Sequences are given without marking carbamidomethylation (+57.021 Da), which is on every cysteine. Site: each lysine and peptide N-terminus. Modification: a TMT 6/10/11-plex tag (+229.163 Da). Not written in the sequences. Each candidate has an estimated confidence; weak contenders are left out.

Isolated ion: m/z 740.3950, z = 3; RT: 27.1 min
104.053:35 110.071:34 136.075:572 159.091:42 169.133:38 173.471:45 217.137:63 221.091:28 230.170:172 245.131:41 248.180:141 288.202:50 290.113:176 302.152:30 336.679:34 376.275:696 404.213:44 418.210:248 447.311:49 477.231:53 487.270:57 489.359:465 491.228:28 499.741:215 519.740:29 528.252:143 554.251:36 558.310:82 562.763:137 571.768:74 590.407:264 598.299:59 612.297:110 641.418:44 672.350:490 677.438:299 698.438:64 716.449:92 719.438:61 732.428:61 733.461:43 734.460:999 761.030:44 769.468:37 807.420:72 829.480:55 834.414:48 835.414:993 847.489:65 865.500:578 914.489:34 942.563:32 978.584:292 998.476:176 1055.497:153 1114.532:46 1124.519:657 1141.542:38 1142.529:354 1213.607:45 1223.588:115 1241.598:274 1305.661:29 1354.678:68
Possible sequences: {"QEANYYGSVIMGSTIK": "99%"}
Mods: only the fixed ones; Molecular formula: C93[13C]8H161N21[15N]2O30S; Share of listed intensity explained: 78%; Bonds covered: 14 of 15; Protein match: inositol-3-phosphate synthase (CTHT_0052500, G0SDP4); Location: 129-144; Protein's organism: Chaetomium thermophilum
Assignments:
y5 734.460
b5 835.414
y1 376.275
b8-H2O 1124.519
y6 865.500
immonium Y 136.075
b4 672.350
y2 489.359
b8 1142.529
y4 677.438
y7 978.584
b9 1241.598
y3 590.407
b6 998.476
intact tag 230.170
b7 1055.497
b9-H2O 1223.588
y5-H2O 716.449
b3 558.310
a5 807.420
b10 1354.678
y6-H2O 847.489
int. IM-CO 217.137
b2 487.270
a8 1114.532
a9 1213.607
int. IM 245.131
immonium M 104.053
int. IMG 302.152
int. YG 221.091

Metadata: The sample derives from Thermochaetoides thermophila. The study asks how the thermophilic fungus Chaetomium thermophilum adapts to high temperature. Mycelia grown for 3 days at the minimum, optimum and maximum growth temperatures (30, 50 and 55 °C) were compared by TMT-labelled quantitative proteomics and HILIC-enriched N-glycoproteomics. Recorded for this sample: strain: CGMCC 3.17990; material: mycelium; medium: CCM medium; time: 3 days growth; temperature: 30, 50 and 55 °C mixed in one TMT set; fraction: 13. The peptides come from proteins digested with trypsin. Mass spectrometer Q Exactive Plus, fragmentation HCD.